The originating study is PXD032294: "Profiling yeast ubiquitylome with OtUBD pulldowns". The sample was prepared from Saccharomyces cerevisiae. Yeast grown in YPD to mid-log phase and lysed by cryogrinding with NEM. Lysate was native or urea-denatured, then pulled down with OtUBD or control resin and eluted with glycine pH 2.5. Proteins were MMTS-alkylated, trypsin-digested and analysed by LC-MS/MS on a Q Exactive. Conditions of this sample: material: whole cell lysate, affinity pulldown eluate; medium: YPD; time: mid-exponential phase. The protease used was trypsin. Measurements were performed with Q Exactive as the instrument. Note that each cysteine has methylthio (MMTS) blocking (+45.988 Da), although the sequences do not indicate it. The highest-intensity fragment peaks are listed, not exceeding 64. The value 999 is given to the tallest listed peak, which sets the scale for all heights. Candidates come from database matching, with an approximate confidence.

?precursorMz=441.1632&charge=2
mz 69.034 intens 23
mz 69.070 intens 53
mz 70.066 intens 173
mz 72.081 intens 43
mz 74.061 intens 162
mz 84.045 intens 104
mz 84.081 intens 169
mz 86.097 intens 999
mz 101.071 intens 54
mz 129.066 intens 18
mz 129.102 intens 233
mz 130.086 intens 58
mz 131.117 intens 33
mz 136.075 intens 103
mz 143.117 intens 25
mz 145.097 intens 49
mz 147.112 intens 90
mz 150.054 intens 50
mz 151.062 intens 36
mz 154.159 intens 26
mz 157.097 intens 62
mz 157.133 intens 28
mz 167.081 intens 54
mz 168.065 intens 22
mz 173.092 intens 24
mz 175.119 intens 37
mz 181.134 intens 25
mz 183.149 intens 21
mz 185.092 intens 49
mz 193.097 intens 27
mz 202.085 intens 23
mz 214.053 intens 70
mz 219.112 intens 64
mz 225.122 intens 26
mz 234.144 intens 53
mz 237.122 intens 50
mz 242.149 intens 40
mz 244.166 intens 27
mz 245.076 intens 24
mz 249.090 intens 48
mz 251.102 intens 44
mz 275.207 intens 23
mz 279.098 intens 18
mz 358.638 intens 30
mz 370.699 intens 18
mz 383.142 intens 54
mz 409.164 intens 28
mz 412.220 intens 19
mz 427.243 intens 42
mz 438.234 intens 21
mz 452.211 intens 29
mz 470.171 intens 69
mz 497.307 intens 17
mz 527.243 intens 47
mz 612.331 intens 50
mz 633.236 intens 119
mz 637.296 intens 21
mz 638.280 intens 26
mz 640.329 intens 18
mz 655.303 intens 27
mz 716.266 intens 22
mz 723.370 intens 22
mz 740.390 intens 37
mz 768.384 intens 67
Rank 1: TM[+15.9949]YSCSK
Confidence: 99%
Alternatives: n/a
Mods: oxidation on M2 | Elemental formula: C34H56N8O13S3 | Theoretical neutral mass: 880.3129 Da | Mass error: -1.2 ppm | Share of listed intensity explained: 30% | Backbone bonds with an ion: 5 of 6 | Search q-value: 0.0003 | Protein match: Cell membrane protein YLR413W (YLR413W, Q06689) | Position in protein: 470-476 | Organism: Saccharomyces cerevisiae | Neutral mass: 880.312 Da
Peaks accounted for: a1 74.06; K-NH3 immonium 84.08; y1-H2O 129.10; y1-NH3 130.09; Y immonium 136.08; y1 147.11; b2-CH4SO 185.09; y2 234.14; b2 249.09; y3 383.14; precursor-CH4SO²⁺ 409.16; y4 470.17; y5 633.24